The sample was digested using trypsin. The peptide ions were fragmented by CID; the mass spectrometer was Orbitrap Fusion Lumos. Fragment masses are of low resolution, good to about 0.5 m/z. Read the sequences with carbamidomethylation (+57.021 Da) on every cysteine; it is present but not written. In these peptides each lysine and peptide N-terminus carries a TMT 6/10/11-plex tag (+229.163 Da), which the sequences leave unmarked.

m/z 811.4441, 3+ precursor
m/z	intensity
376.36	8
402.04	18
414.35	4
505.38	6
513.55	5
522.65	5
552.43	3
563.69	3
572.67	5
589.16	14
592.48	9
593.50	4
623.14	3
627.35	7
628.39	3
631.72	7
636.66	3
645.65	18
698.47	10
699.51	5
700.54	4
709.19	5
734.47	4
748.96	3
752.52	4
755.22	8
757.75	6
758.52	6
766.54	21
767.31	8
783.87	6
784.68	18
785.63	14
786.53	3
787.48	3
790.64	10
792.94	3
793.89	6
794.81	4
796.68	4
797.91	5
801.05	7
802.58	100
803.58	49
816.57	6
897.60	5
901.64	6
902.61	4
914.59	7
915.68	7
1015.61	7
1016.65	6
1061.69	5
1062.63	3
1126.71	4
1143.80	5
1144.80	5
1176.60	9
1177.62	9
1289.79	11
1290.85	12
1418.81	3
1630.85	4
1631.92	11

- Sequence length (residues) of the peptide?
  18 residues in total.

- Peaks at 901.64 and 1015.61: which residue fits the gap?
  The residue matching the gap of 113.97 is asparagine (N), residue mass 114.04.

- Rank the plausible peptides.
  AIVNASEM[Oxidation]DIQNVPLSEK
Match confidence: confident, 99%

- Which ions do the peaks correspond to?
  y1 = 376.36 | y5^2+ = 402.04 | b2 = 414.35 | y2 = 505.38 | b3 = 513.55 | b9^2+ = 589.16 | y3 = 592.48 | y3 13C = 593.50 | b4 = 627.35 | b4 13C = 628.39 | b10^2+ = 645.65 | b5 = 698.47 | b5 13C = 699.51 | b12^2+ = 766.54 | y5-H2O = 784.68 | y5 = 802.58 | y5 13C = 803.58 | b7-NH3 = 897.60 | y6 = 901.64 | y6 13C = 902.61 | b7 = 914.59 | y7 = 1015.61 | b8 = 1061.69 | b8 13C = 1062.63 | y8-NH3 = 1126.71 | y8 = 1143.80 | b9 = 1176.60 | b10 = 1289.79 | b13 = 1630.85

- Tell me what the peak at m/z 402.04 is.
  At m/z 402.04: y5^2+, corresponding to the last 5 residues (PLSEK), charge 2+.

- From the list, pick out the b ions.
  b2, b3, b4, b5, b7, b8, b9, b10, b12 and b13.